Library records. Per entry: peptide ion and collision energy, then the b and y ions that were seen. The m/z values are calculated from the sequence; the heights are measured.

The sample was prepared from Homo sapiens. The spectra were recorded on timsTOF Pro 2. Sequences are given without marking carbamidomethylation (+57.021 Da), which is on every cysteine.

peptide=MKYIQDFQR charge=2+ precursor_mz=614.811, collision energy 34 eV
MZ=260.143|INT=14 <b2>
MZ=423.206|INT=24 <b3>
MZ=450.246|INT=43 <y3>
MZ=536.290|INT=50 <b4>
MZ=565.273|INT=33 <y4>
MZ=693.331|INT=55 <y5>
MZ=806.416|INT=100 <y6>
MZ=969.479|INT=89 <y7>
MZ=1097.574|INT=13 <y8>

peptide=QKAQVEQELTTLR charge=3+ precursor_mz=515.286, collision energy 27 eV
MZ=288.203|INT=4 <y2>
MZ=328.198|INT=29 <b3>
MZ=342.687|INT=26 <b6++>
MZ=389.251|INT=24 <y3>
MZ=456.257|INT=21 <b4>
MZ=471.238|INT=20 <b8++>
MZ=490.298|INT=100 <y4>
MZ=555.325|INT=10 <b5>
MZ=603.382|INT=30 <y5>
MZ=684.367|INT=18 <b6>
MZ=685.370|INT=17 <b12++>
MZ=732.425|INT=23 <y6>
MZ=812.426|INT=27 <b7>
MZ=860.484|INT=23 <y7>
MZ=989.526|INT=4 <y8>

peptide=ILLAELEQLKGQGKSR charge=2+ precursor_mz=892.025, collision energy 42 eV
MZ=340.259|INT=26 <b3>
MZ=390.246|INT=15 <y3>
MZ=411.297|INT=45 <b4>
MZ=447.267|INT=29 <y4>
MZ=540.339|INT=60 <b5>
MZ=575.326|INT=18 <y5>
MZ=632.347|INT=100 <y6>
MZ=653.423|INT=18 <b6>
MZ=760.442|INT=50 <y7>
MZ=782.466|INT=37 <b7>
MZ=873.526|INT=39 <y8>
MZ=910.524|INT=39 <b8>
MZ=1001.585|INT=57 <y9>
MZ=1023.608|INT=14 <b9>
MZ=1130.628|INT=29 <y10>
MZ=1208.725|INT=36 <b11>
MZ=1243.712|INT=41 <y11>
MZ=1336.783|INT=31 <b12>
MZ=1372.754|INT=14 <y12>
MZ=1443.791|INT=32 <y13>
MZ=1521.900|INT=7 <b14>
MZ=1556.875|INT=7 <y14>
MZ=1608.932|INT=15 <b15>

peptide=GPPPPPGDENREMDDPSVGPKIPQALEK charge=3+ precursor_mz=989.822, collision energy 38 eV
MZ=682.401|INT=100 <y13++>
MZ=685.388|INT=18 <y6>
MZ=1127.063|INT=46 <y20++>
MZ=1310.140|INT=20 <y24++>
MZ=1358.666|INT=62 <y25++>
MZ=1407.192|INT=50 <y26++>
MZ=1604.665|INT=38 <b15>